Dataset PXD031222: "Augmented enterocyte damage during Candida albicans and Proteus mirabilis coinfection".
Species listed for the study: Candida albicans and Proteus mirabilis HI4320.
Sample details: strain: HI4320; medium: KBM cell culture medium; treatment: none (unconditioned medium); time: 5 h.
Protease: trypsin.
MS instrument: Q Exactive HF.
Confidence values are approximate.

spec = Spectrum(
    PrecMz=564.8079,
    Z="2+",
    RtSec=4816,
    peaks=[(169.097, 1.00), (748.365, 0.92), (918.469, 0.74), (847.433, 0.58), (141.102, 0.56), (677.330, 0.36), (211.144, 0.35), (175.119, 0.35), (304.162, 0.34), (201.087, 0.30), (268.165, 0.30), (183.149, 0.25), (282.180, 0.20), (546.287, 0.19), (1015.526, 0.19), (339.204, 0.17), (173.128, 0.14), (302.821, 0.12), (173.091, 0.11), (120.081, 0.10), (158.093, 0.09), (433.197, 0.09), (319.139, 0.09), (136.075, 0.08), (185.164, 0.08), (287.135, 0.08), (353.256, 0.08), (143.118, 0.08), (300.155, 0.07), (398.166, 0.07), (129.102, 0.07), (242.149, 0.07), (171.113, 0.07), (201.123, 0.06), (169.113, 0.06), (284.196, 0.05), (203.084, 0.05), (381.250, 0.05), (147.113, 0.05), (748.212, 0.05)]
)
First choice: LPAVAMLEER
Conf.: firm
Formula: C49H85N13O15S | Calculated monoisotopic mass: 1127.6009 Da | Precursor mass error: +0.3 ppm | Matched intensity: 81% | Backbone bonds with an ion: 8 of 9 | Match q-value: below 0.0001 | From protein: Phosphoglycerate kinase (pgk, B4EUH8) | Residues: 375-384 | Organism: Proteus mirabilis | Observed mass: 1127.601 Da
Assigned peaks: int PA = 169.097, y6 = 748.365, y8 = 918.469, y7 = 847.433, int PA-CO = 141.102, y5 = 677.330, b2 = 211.144, y1 = 175.119, y2 = 304.162, int PAV = 268.165, a2 = 183.149, b3 = 282.180, y4 = 546.287, y9 = 1015.526, int PAVA = 339.204, y1-NH3 = 158.093, y2-NH3 = 287.135, a4 = 353.256, int AV-CO = 143.118, int AVA = 242.149, int AV = 171.113, int AM = 203.084, b4 = 381.250